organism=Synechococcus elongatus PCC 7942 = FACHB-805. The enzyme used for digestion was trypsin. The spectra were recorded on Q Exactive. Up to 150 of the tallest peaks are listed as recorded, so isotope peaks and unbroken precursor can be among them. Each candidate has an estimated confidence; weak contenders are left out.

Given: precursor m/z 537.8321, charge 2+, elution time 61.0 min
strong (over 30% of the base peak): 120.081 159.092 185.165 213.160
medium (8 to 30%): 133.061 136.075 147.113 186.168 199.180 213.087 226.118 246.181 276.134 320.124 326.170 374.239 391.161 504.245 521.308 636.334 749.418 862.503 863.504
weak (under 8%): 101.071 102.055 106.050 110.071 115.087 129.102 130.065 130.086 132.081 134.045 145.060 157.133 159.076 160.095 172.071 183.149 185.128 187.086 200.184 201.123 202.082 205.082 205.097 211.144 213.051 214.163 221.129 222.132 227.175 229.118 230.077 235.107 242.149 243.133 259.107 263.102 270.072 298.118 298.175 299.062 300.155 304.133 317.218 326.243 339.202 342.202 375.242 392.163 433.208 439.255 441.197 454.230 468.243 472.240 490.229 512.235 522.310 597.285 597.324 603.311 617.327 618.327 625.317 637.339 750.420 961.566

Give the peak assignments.
147.113 y1, 246.181 y2, 317.218 y3, 374.239 y4, 521.308 y5, 636.334 y6, 749.418 y7, 862.503 y8, 961.566 y9, 213.160 b2, 326.243 b3, 129.102 y1-18, 130.086 y1-17, 185.165 a2, 199.180 internal LI-28, 201.123 internal ID-28, 205.097 internal FG, 227.175 internal LI, 229.118 internal ID, 235.107 internal DF-28, 263.102 internal DF, 276.134 internal FGA, 320.124 internal DFG, 342.202 internal LID, 391.161 internal DFGA, 433.208 internal IDFG, 120.081 Imm-F, 186.168 a2+i, 200.184 internal LI-28+i, 214.163 b2+i, 375.242 y4+i, 392.163 internal DFGA+i, 522.310 y5+i, 637.339 y6+i, 750.420 y7+i, 863.504 y8+i

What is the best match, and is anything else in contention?
1. LVLIDFGAVK 0.99

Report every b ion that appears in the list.
b2 and b3.

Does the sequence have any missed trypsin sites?
No site was missed.

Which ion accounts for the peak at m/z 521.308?
m/z 521.308 is y5: the last 5 residues (FGAVK), charge 1+.

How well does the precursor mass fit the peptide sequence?
The m/z should be 537.8315 in theory, so the error is +1.1 ppm.